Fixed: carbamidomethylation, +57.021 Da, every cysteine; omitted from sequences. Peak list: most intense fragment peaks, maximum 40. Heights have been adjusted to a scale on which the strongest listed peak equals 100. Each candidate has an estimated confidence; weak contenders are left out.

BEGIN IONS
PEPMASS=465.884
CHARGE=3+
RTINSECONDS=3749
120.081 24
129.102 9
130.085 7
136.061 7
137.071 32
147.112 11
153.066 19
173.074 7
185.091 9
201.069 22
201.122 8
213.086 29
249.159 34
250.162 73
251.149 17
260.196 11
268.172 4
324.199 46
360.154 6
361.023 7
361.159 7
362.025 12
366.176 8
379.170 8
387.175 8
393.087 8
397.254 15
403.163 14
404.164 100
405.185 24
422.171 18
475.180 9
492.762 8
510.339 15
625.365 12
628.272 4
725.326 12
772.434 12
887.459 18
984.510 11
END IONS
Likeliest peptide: IS[Phospho]MPDFDLHLK (confidence 0.99)
Molecular formula: C60H95N14O20PS | Bond coverage: 8 of 10 | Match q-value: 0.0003 | Source protein: AHNAK nucleoprotein (Ahnak, E9Q616) | Taxon: Mus musculus | Measured neutral mass: 1394.630 Da | Residues the ladder does not order: I1-M3
Explained peaks:
120.081,immonium F
129.102,y(1)-18
130.085,y(1)-17
147.112,y(1)
260.196,y(2)
360.154,int. PDF
366.176,int. DLH
397.254,y(3)
475.180,int. PDFD
492.762,y(8)(2+)
510.339,y(4)
625.365,y(5)
725.326,int. PDFDLH
772.434,y(6)
887.459,y(7)
984.510,y(8)

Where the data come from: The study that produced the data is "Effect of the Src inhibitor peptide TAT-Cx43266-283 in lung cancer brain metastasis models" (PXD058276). Organism: Mus musculus. Sample conditions: extract: phosphopeptides (titanium dioxide enrichment). The protein sample was treated with trypsin for digestion. The mass spectrometer was Q Exactive.